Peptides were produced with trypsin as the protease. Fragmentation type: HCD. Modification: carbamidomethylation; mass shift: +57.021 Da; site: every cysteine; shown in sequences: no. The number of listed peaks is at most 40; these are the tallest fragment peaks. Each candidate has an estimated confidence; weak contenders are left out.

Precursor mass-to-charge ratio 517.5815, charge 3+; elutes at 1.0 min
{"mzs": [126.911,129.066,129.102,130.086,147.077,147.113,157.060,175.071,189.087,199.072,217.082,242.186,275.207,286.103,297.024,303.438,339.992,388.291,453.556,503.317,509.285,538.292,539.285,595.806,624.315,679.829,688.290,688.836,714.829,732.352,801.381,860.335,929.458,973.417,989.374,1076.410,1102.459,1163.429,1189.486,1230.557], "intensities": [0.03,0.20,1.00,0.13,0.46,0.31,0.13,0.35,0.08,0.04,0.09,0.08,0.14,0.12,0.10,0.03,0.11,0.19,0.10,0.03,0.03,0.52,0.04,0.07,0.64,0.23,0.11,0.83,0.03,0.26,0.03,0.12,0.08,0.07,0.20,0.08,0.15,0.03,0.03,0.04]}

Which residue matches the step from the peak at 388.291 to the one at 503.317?
The separation is 115.026, consistent with aspartate (D) at residue mass 115.027.

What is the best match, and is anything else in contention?
SSEGDTRGEEDLKK - 99%

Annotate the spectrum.
mz,ion
129.102,y1-H2O
688.836,y12^2
624.315,y11^2
538.292,y9^2
147.077,a2
175.071,b2
147.113,y1
732.352,y13^2
679.829,y12-H2O^2
388.291,y3
275.207,y2
157.060,b2-H2O
130.086,y1-NH3
286.103,b3-H2O
217.082,int(SE)
189.087,int(SE-CO)
242.186,int(LK)
595.806,y10^2
199.072,int(SE-H2O)
503.317,y4

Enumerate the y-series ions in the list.
y1, y2, y3, y4, y9, y10, y11, y12 and y13.

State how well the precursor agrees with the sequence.
The deviation from the calculated m/z of 517.5813 is +0.4 ppm.

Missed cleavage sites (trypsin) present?
No cut occurred after R7 and K13, so the count is 2.

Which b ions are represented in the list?
b2.